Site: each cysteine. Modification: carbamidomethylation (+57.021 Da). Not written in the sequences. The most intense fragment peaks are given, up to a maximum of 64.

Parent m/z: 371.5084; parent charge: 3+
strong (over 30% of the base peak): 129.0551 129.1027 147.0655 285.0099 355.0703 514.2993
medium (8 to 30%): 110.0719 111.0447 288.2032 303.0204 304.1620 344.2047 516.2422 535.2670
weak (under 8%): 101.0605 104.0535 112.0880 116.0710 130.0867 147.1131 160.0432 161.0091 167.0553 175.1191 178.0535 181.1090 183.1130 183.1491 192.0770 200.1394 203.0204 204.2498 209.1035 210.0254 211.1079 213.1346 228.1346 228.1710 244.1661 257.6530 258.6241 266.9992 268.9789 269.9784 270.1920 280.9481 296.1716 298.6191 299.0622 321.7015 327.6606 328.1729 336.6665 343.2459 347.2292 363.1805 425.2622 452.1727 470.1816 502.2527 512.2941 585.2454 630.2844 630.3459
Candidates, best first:
#1 HMNSMSHLR, probable, 90%
Modifications: none; Formula: C44H73N17O13S2; Monoisotopic mass: 1111.5015 Da; Matched intensity: 9%; Backbone bonds with an ion: 6 of 8; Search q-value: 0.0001; Protein: Inner nuclear membrane protein Man1 (LEMD3, Q9Y2U8); Species: Homo sapiens; Measured neutral mass: 1111.503 Da
Fragment assignments:
175.1191,y1 +R
288.2032,y2 +L
425.2622,y3 +H
213.1346,y3^2
512.2941,y4 +S
192.0770,b3^2 +HMN
470.1816,b4 +S
270.1920,y2-H2O
452.1727,b4-H2O
104.0535,imm. M
110.0719,imm. H
112.0880,imm. R-NH3

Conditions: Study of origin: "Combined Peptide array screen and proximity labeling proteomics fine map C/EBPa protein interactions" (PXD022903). The biological material was derived from Homo sapiens. The sample: strain: NB4; material: cells; genotype: BirA* ligase only (control); extract: neutravidin pulldown of biotinylated proteins; method: BioID, label-free DDA, Q Exactive HF-X. Proteolysis was carried out with trypsin. For these spectra the fragmentation method was HCD.